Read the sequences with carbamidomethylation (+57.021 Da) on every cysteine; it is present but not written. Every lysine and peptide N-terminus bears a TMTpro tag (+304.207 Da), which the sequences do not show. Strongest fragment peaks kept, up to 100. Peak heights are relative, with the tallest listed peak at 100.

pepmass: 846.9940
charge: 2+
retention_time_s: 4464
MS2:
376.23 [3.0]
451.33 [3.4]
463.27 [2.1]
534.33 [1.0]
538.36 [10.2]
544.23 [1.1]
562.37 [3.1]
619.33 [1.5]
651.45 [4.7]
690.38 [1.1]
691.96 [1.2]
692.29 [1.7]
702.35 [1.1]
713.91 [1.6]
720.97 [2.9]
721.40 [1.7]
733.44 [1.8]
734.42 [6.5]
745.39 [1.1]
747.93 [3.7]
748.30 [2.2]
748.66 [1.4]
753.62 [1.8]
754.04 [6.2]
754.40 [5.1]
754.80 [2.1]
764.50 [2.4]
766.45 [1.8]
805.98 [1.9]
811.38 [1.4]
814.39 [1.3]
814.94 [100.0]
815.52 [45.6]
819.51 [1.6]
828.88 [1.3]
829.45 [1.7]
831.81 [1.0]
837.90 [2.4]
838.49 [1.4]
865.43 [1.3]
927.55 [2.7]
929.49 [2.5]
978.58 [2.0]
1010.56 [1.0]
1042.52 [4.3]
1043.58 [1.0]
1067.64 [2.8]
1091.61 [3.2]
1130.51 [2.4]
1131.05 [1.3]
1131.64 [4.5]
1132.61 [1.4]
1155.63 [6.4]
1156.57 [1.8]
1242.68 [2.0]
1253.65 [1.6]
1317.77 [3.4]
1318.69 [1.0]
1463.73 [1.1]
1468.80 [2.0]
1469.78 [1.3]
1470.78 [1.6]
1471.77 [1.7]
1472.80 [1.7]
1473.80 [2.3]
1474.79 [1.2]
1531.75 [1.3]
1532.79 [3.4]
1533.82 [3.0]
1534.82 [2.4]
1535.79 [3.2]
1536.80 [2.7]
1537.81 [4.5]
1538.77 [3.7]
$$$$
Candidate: ASVGM(ox)YLISK
Match confidence: 99%
Chemical formula: C64[13C]14H131N13[15N]4O21S
Monoisotopic mass: 1691.9777 Da
Error: -2.5 ppm
Bonds covered: 8 of 9
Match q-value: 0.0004
Protein match: Asparagine synthetase [glutamine-hydrolyzing] (ASNS, P08243)
Precursor neutral mass: 1691.973 Da
Explained peaks:
- b1, 376.23
- y1, 451.33
- b2, 463.27
- y2, 538.36
- b3, 562.37
- y3, 651.45
- b5-H2O, 748.30
- y4, 764.50
- p-H2O^2, 837.90
- y5, 927.55
- b6, 929.49
- b7, 1042.52
- b7 M+1, 1043.58
- y7, 1131.64
- y7 M+1, 1132.61
- b8, 1155.63
- b8 M+1, 1156.57
- b9, 1242.68
- y9, 1317.77
- y9 M+1, 1318.69

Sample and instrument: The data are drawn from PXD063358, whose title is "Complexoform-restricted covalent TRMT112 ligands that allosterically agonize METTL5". Derived from Homo sapiens. Ramos cells treated with competitors (50 µM, 3 h) then alkyne probes (10 µM, 1 h); lysate click-conjugated to biotin-azide, streptavidin-enriched, on-bead trypsin digest, TMT labelled, fractionated; C18 nanoLC, Orbitrap MS3-based TMT quantification. Sample details: strain: Ramos; material: cells; extract: streptavidin enrichment of probe-labelled proteins (protein-directed ABPP); method: TMT multiplex, MS3, Orbitrap; multiplexed conditions: DMSO or competitors FWG-1A, FWG-1B, FWG-2A, FWG-2B (50 µM, 3 h) followed by alkyne probes FWG-3A, FWG-3B, FWG-4A, FWG-4B (10 µM, 1 h); fraction: 10. enzyme=trypsin. Fragmentation was carried out by CID. The fragment scans are low resolution (about ±0.5 m/z).